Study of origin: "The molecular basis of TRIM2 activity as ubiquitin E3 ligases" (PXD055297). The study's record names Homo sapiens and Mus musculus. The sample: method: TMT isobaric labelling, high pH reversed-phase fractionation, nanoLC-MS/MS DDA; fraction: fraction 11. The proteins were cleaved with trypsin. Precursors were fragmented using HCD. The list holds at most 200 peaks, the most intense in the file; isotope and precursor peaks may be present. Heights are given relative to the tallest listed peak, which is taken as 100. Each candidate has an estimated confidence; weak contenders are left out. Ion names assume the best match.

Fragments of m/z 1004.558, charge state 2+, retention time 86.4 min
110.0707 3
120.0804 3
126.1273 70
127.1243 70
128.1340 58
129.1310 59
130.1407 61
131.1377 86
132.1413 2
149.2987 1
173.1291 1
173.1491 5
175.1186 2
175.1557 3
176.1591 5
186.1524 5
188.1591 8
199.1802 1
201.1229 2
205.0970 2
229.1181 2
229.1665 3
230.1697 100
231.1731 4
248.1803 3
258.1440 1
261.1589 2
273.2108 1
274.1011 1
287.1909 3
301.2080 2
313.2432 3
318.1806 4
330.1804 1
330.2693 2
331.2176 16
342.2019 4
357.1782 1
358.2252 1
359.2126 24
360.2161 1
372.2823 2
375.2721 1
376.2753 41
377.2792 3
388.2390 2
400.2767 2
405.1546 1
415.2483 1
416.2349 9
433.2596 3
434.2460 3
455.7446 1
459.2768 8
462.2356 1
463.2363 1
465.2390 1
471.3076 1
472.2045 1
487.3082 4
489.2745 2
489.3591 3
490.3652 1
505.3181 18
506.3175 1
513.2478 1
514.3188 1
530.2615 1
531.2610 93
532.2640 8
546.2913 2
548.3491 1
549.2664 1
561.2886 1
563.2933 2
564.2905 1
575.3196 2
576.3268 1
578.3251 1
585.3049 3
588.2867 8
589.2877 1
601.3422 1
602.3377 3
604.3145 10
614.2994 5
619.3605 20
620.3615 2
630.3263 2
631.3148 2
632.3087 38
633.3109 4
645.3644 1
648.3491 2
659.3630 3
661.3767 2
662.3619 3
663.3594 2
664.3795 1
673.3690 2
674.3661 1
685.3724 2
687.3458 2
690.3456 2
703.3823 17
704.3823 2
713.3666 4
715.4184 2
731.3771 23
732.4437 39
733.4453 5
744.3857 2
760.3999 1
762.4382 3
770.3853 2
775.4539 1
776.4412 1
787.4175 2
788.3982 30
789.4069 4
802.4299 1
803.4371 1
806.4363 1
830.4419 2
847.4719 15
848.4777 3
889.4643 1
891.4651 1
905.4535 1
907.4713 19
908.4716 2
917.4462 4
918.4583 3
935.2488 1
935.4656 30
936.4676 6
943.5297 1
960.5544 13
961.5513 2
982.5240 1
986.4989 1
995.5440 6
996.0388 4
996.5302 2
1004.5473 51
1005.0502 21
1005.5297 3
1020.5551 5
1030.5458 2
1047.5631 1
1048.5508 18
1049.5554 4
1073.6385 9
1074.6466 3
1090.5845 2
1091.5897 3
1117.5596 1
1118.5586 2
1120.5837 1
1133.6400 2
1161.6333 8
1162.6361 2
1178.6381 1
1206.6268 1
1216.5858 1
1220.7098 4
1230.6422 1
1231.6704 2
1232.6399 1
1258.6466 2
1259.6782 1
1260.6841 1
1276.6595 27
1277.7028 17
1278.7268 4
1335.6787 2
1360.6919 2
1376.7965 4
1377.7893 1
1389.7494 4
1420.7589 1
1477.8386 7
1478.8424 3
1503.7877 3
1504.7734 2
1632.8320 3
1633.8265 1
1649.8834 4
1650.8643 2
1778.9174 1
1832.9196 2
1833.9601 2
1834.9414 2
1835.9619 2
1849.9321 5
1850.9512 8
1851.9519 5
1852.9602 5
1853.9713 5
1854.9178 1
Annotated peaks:
376.28 → y1
505.32 → y2
619.36 → y3
732.44 → y4
847.47 → y5
960.55 → y6
1073.64 → y7
1220.71 → y8
1376.80 → y10
1477.84 → y11
1649.88 → y13
359.21 → b1
416.23 → b2
531.26 → b3
632.31 → b4
731.38 → b5
788.40 → b6
935.47 → b7
1048.55 → b8
1161.63 → b9
1276.66 → b10
1389.75 → b11
1503.79 → b12
1632.83 → b13
487.31 → y2-H2O
602.34 → y3-NH3
715.42 → y4-NH3
830.44 → y5-NH3
943.53 → y6-NH3
513.25 → b3-H2O
614.30 → b4-H2O
713.37 → b5-H2O
770.39 → b6-H2O
1030.55 → b8-H2O
1258.65 → b10-H2O
331.22 → a1
388.24 → a2
604.31 → a4
703.38 → a5
760.40 → a6
907.47 → a7
1020.56 → a8
1133.64 → a9
995.54 → parent-H2O^2+
1004.55 → parent^2+
173.13 → int. TV-CO
201.12 → int. TV
205.10 → int. GF
229.12 → int. LD
258.14 → int. TVG
261.16 → int. FL
274.10 → int. GDT
318.18 → int. GFL
342.20 → int. LLD
357.18 → int. LNE
472.20 → int. DLNE
120.08 → immonium F
230.17 → tag ion
126.13 → reporter
127.12 → reporter
128.13 → reporter
129.13 → reporter
130.14 → reporter
131.14 → reporter
132.14 → reporter isotope
231.17 → tag ion isotope
360.22 → b1 isotope
377.28 → y1 isotope
506.32 → y2 isotope
532.26 → b3 isotope
620.36 → y3 isotope
633.31 → b4 isotope
704.38 → a5 isotope
733.45 → y4 isotope
789.41 → b6 isotope
848.48 → y5 isotope
908.47 → a7 isotope
936.47 → b7 isotope
961.55 → y6 isotope
996.04 → parent-H2O^2+ isotope
1005.05 → parent^2+ isotope
1049.56 → b8 isotope
1074.65 → y7 isotope
1162.64 → b9 isotope
1377.79 → y10 isotope
1478.84 → y11 isotope
1633.83 → b13 isotope
Call: [TMT6plex]-EGDTVGFLLDLNEK[TMT6plex] 0.99
PTMs: a TMT 6/10/11-plex tag on the N-terminus and a TMT 6/10/11-plex tag on K14
Calculated mass: 2007.0930 Da
Matched intensity: 83%
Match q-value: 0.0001
Measured neutral mass: 2007.101 Da
Order taken from the database: none